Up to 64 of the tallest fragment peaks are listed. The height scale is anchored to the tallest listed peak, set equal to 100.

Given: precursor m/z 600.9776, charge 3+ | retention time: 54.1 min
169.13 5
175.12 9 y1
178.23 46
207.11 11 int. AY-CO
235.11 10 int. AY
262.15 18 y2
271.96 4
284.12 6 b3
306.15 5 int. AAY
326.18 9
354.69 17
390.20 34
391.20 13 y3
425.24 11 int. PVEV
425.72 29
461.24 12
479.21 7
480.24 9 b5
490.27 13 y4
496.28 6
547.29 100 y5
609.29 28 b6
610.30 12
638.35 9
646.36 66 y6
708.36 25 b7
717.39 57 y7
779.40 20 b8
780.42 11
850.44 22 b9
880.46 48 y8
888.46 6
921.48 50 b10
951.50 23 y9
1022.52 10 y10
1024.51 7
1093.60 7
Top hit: PADPVEVAAAYAVGVESR
Match probability: 99%
Mods: none
Matched intensity: 72%
Measured neutral mass: 1799.911 Da

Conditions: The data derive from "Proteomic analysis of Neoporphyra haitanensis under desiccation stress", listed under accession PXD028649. The sample was obtained from Pyropia haitanensis. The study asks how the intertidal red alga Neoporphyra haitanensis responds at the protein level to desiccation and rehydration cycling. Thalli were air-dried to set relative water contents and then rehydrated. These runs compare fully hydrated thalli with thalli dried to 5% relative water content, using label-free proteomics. Conditions of this sample: material: thalli; treatment: hydrated (control). The sample was digested using trypsin. Fragmentation was carried out by HCD, with Orbitrap Fusion Lumos as the instrument.